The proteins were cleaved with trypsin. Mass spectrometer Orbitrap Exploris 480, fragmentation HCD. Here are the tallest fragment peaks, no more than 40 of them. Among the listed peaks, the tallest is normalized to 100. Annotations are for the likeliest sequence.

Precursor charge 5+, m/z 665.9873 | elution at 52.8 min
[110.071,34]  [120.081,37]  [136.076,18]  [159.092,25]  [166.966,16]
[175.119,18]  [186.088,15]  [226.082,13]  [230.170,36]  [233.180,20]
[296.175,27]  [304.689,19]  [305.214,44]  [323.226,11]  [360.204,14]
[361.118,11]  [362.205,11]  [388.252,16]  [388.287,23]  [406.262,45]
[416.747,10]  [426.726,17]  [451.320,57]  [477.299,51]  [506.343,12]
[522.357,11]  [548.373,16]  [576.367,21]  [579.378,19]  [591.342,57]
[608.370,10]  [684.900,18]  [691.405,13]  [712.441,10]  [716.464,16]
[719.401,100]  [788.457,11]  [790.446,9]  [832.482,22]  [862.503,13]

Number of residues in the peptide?
The peptide is 18 residues long.

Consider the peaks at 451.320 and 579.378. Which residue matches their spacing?
The gap is 128.058, which matches glutamine (Q), residue mass 128.059.

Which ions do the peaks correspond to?
120.081: immonium F | 186.088: int AN | 305.214: tag ion | 361.118: int MND | 406.262: b1+ | 451.320: y1+ | 477.299: b2+ | 506.343: y3++ | 579.378: y2+ | 591.342: b3+ | 691.405: a4+ | 719.401: b4+ | 788.457: y12+++ | 832.482: b5+

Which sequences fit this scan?
[TMTpro]-TANQLMNDFAEK[TMTpro]ETLK[TMTpro]QK[TMTpro]
Reliability: 99%
Alternatives: none